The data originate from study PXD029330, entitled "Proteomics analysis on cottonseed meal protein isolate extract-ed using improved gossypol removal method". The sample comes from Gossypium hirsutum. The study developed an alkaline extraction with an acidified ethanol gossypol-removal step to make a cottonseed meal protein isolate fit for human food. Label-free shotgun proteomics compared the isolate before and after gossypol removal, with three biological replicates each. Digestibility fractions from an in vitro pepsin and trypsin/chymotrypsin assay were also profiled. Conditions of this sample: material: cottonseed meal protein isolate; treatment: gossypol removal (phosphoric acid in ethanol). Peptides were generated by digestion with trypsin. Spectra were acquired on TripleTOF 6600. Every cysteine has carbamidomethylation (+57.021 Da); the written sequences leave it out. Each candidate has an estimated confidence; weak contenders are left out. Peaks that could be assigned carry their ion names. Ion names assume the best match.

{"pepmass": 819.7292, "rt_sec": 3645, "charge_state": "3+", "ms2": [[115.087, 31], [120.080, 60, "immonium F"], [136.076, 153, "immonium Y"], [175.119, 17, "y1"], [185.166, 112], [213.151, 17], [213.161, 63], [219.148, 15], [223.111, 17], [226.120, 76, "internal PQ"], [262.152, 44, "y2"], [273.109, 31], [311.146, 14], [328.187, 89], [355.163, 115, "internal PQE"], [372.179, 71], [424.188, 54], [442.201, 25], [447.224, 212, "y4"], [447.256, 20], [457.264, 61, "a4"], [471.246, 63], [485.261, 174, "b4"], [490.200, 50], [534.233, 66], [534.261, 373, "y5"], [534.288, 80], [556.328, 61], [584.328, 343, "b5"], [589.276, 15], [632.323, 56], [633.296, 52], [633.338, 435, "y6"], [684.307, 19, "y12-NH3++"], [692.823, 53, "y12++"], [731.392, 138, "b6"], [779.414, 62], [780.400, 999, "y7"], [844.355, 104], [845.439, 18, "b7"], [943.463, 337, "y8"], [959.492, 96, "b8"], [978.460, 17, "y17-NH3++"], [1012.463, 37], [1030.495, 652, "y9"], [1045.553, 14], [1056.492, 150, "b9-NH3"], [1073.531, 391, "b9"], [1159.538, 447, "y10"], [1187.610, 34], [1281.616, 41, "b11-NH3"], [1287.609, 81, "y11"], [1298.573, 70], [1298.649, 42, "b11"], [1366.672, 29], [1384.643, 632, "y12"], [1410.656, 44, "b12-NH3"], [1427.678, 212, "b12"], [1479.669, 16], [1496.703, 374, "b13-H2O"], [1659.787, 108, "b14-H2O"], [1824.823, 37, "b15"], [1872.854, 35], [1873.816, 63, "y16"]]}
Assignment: [Dimethyl]-LVDEVFNNNPQESYFVSGQSR
Probability correct: 0.90
Competing matches: none
Calculated monoisotopic mass: 2456.1608 Da; Precursor error: +2.0 ppm; Cleavages seen: 16 of 20; Observed mass: 2456.166 Da